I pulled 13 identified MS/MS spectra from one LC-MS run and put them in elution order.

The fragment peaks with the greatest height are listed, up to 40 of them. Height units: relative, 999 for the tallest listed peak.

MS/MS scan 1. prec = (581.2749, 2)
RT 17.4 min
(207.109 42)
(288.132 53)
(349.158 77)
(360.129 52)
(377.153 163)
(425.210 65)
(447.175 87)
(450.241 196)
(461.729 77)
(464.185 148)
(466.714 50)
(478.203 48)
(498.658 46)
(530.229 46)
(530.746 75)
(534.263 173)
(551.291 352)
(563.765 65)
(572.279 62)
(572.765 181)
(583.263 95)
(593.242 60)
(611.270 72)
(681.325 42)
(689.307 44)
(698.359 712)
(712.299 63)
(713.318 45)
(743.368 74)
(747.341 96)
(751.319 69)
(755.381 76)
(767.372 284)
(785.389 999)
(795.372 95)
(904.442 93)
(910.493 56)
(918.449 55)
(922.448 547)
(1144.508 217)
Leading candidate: (pyro)-QQHSFTGFAR (99%)
Marked peaks:
349.158  a3
360.129  b3-17
377.153  b3
450.241  y4
461.729  y8(2+)
464.185  b4
534.263  y5-17
551.291  y5
572.765  prec-17(2+)
593.242  b5-18
681.325  y6-17
698.359  y6
712.299  b6
751.319  b7-18
767.372  y7-18
785.389  y7
904.442  y8-18
922.448  y8

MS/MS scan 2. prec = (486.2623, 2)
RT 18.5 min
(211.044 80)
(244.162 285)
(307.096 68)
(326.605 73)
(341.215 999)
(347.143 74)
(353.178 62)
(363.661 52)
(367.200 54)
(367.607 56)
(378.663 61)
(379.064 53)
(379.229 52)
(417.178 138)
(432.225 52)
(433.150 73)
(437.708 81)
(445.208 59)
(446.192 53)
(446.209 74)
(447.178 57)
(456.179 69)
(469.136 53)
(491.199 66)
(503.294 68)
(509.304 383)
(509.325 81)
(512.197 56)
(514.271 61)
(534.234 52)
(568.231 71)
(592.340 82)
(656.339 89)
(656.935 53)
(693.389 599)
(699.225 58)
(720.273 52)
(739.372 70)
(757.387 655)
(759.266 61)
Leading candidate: TITM(ox)PAPPK (99%)
Marked peaks:
244.162  y2
341.215  y3
417.178  internal TM(ox)PA
445.208  b4-18
509.304  y5
592.340  y6-64
656.339  y6
693.389  y7-64
739.372  y7-18
757.387  y7

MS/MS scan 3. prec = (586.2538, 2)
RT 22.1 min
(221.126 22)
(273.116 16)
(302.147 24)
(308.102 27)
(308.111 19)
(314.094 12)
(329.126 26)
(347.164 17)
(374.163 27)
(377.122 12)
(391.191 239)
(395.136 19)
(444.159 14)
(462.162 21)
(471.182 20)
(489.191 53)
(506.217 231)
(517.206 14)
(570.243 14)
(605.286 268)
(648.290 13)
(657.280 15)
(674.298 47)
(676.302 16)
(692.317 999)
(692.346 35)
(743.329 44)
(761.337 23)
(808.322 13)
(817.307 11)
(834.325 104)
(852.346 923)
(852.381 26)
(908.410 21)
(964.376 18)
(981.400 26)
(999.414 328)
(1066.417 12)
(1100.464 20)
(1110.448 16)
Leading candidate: ATFC(cam)SVDTDR (99%)
Marked peaks:
273.116  y2-17
302.147  b3-18
308.102  internal FC(cam)
374.163  y3-17
377.122  internal FC(cam)S-18
391.191  y3
395.136  internal FC(cam)S
462.162  internal C(cam)SVD
489.191  y4-17
506.217  y4
605.286  y5
692.317  y6
852.346  y7
981.400  y8-18
999.414  y8
1100.464  y9

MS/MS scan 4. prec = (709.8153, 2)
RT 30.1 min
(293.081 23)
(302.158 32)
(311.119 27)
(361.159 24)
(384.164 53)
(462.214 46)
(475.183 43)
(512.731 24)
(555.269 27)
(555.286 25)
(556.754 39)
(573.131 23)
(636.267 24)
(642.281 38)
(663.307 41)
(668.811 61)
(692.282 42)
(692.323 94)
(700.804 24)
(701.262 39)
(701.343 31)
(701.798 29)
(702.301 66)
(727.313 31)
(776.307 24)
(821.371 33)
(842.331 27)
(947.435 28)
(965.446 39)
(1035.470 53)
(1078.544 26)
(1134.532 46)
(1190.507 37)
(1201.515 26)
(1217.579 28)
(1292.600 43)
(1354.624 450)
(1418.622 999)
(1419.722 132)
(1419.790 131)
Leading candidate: HM(ox)VDVEVMEDAK (90%)
Marked peaks:
384.164  b3
462.214  y4
663.307  b6-64
692.323  y6
700.804  prec-18(2+)
727.313  b6
821.371  y7
1035.470  y9
1134.532  y10
1418.622  prec

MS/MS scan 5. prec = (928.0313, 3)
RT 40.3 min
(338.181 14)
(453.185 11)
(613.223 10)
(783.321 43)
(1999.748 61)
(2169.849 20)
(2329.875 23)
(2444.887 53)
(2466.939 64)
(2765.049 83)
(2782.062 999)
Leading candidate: WEHC(cam)GIPSC(cam)TEEC(cam)IHC(cam)SGEDYR (90%)
Marked peaks:
338.181  y2
453.185  b3
783.321  b6
1999.748  y16
2169.849  y18
2329.875  b19
2444.887  b20
2466.939  y20
2782.062  prec

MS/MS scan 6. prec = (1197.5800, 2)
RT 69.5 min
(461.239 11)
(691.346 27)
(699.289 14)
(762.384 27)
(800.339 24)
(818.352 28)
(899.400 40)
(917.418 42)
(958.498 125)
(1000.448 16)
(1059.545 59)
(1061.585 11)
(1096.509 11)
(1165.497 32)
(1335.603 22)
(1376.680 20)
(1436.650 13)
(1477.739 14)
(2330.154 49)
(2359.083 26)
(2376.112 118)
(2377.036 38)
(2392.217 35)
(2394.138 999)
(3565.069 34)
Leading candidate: VTDTADNTVTM(ox)GITPVADC(cam)IVGK (90%)
Marked peaks:
691.346  y6
699.289  b7-18
762.384  y7
800.339  b8-18
818.352  b8
899.400  b9-18
917.418  b9
958.498  y9
1000.448  b10-18
1059.545  y10
1165.497  b11
1335.603  b13
1376.680  y13
1436.650  b14
1477.739  y14
2394.138  prec

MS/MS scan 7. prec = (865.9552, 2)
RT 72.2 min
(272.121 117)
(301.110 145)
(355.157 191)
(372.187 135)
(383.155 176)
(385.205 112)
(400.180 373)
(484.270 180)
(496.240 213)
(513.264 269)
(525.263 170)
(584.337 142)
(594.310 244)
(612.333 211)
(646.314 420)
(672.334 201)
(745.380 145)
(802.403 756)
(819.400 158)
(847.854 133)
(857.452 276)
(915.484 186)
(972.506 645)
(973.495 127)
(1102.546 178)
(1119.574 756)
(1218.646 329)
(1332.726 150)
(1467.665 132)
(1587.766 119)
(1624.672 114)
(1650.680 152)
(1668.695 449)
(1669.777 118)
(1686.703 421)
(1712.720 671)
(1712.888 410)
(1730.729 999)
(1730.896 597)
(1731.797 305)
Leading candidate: QDGVIVFGIGVGEANQK (99%)
Marked peaks:
272.121  internal DGV
301.110  b3
372.187  y3-17
383.155  b4-17
385.205  internal DGVI
400.180  b4
496.240  b5-17
513.264  b5
584.337  a6
612.333  b6
646.314  y6
745.380  y7
802.403  y8
915.484  y9
972.506  y10
1102.546  y11-17
1119.574  y11
1218.646  y12
1730.896  prec

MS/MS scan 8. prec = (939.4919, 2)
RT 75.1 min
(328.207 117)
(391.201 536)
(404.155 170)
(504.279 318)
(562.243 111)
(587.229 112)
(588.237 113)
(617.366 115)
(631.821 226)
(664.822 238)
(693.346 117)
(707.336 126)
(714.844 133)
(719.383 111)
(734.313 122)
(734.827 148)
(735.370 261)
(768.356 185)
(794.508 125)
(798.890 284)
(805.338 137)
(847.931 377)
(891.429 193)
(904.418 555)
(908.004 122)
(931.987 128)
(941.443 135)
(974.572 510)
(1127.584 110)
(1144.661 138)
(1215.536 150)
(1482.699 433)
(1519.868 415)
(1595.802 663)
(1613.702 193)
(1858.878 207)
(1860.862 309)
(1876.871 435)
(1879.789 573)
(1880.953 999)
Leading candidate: M(ox)GAQTTQAVPFIIIPM(ox)K (90%)
Marked peaks:
391.201  y3
404.155  b4
504.279  y4
588.237  b6-18
617.366  y5
734.313  b7
805.338  b8
904.418  b9
974.572  y8
1144.661  y10

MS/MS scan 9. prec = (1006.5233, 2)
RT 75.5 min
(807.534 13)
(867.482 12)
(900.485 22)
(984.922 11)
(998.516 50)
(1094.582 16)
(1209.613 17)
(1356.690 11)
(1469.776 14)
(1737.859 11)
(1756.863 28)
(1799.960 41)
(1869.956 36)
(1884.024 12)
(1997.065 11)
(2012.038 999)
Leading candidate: AAIGTELFDEVHQNVLGAK (90%)
Marked peaks:
1094.582  y10
1209.613  y11
1356.690  y12
1469.776  y13
1737.859  b16
1756.863  y16
1869.956  y17
2012.038  prec

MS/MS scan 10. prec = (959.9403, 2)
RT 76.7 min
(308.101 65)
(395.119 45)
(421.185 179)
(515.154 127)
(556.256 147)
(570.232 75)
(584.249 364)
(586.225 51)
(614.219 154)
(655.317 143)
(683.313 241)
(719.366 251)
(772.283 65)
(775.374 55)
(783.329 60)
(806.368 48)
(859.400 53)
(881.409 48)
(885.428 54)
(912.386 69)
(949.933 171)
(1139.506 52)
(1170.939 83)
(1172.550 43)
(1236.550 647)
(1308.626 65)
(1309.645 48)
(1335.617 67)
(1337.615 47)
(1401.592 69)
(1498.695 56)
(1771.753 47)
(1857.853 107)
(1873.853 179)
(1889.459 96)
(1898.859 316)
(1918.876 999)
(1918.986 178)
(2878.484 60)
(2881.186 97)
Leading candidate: C(cam)FLYVPTAM(ox)TWADAEK (90%)
Marked peaks:
308.101  b2
421.185  b3
556.256  a4
584.249  b4
655.317  a5
683.313  b5
806.368  y14(2+)
881.409  b7
1139.506  y10
1172.550  y11-64
1236.550  y11
1335.617  y12
1498.695  y13

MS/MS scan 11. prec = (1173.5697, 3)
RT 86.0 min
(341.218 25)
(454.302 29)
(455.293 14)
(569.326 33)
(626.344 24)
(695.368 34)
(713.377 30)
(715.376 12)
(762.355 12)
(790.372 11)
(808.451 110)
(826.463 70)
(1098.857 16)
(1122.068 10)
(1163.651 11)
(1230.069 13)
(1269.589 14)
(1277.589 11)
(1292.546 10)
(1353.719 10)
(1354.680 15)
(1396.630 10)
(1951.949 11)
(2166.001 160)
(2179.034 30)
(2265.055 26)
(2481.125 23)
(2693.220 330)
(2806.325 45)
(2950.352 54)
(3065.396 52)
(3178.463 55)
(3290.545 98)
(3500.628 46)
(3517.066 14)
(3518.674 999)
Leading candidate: NIIIDGSLPDDTVPGSSSNIFVSVEGDGFGSSHAK (90%)
Marked peaks:
341.218  b3
454.302  b4
569.326  b5
626.344  b6
695.368  b7-18
713.377  b7
762.355  y15(2+)
790.372  y8
808.451  b8-18
826.463  b8
1277.589  y13
2166.001  y22
2265.055  y23
2481.125  y25
2693.220  y27
2806.325  y28
2950.352  y30
3065.396  y31
3178.463  y32
3518.674  prec

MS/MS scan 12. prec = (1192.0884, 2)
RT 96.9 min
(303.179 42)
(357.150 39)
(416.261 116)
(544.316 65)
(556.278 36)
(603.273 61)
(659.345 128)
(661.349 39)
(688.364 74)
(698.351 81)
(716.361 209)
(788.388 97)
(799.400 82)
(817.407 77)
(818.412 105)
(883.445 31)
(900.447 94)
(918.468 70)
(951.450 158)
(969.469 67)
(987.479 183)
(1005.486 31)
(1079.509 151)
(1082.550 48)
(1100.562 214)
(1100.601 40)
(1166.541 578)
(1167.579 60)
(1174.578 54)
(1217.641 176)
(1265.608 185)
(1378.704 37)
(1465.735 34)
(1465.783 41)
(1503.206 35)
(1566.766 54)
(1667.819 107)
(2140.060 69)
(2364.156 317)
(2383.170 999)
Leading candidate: AATIMDITTSLVSQYEDQLQR (99%)
Marked peaks:
303.179  y2
416.261  y3
544.316  y4
603.273  b6
659.345  y5
688.364  a7
698.351  b7-18
716.361  b7
788.388  y6
799.400  b8-18
817.407  b8
900.447  b9-18
918.468  b9
951.450  y7
987.479  b10-18
1005.486  b10
1079.509  y8
1100.562  b11-18
1166.541  y9
1217.641  b12
1265.608  y10
1378.704  y11
1465.735  y12
1566.766  y13
1667.819  y14
2140.060  y18
2383.170  prec

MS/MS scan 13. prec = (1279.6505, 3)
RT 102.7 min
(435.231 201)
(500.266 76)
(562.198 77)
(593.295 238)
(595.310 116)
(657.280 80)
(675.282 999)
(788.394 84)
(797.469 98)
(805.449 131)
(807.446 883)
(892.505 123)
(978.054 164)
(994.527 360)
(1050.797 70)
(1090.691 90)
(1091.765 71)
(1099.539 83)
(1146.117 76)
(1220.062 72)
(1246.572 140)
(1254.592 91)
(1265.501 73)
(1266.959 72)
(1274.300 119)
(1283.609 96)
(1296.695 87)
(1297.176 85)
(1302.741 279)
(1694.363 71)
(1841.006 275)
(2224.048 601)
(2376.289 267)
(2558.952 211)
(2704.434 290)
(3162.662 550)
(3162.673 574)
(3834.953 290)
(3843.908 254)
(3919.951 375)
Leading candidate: SEDTEIPFDVLSQSSTFIGGLPDVPLVSTLVSAPYR (90%)
Marked peaks:
435.231  y3
562.198  b5
593.295  y5
657.280  b6-18
675.282  b6
805.449  y7
807.446  y15(2+)
892.505  y17(2+)
1246.572  b11
1302.741  y12
1694.363  y32-17(2+)
1841.006  y18
2224.048  b21
2376.289  y23
2704.434  y26
3162.673  y30

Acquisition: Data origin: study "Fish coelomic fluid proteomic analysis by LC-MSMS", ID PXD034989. Proteins were proteolysed with trypsin. MS used: timsTOF Pro.